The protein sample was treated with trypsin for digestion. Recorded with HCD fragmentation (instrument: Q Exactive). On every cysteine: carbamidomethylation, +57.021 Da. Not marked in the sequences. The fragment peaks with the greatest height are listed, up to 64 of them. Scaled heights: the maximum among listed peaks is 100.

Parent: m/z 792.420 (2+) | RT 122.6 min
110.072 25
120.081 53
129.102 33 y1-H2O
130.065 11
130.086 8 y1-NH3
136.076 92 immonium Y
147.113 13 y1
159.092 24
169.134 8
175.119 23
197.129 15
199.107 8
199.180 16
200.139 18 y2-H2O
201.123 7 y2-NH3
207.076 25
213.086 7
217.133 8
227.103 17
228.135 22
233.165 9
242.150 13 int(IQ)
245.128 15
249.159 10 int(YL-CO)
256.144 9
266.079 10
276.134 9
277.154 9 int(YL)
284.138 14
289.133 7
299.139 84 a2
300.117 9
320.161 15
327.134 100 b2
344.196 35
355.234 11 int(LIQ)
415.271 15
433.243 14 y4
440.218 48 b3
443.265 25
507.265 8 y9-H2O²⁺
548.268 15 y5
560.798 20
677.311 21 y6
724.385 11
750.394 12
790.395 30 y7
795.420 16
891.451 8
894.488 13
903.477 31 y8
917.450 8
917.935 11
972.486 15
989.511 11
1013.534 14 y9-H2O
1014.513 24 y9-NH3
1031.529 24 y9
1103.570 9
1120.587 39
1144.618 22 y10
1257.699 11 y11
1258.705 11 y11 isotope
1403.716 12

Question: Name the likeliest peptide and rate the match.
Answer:
- YYLIQLLEDNTAK, probability 0.99